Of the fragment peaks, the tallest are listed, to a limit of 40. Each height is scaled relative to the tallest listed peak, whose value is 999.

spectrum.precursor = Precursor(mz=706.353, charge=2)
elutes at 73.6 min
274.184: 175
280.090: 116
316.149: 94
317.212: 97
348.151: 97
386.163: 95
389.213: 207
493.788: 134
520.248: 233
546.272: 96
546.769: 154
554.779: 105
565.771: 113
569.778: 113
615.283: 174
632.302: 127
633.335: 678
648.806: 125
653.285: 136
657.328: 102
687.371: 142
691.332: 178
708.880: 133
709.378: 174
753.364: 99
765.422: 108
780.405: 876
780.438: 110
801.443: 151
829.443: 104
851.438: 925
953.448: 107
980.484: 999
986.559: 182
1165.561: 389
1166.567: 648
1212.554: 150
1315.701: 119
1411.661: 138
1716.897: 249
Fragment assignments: 274.184: y2; 389.213: y3; 520.248: y4; 633.335: y5; 780.405: y6; 851.438: y7; 980.484: y8; 554.779: y9^2+; 1165.561: y10; 632.302: b6; 615.283: b6-NH3; 348.151: int(EAF); 386.163: int(GQEA)
Interpretation: VFGQEAFLMDVR (99%)
Elemental formula: C64H98N16O18S
Explained intensity: 55%
Backbone bonds with an ion: 9 of 11
Neutral mass: 1410.691 Da

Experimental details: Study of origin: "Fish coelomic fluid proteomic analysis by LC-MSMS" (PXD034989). Proteins were proteolysed with trypsin. What were the spectra measured on? timsTOF Pro.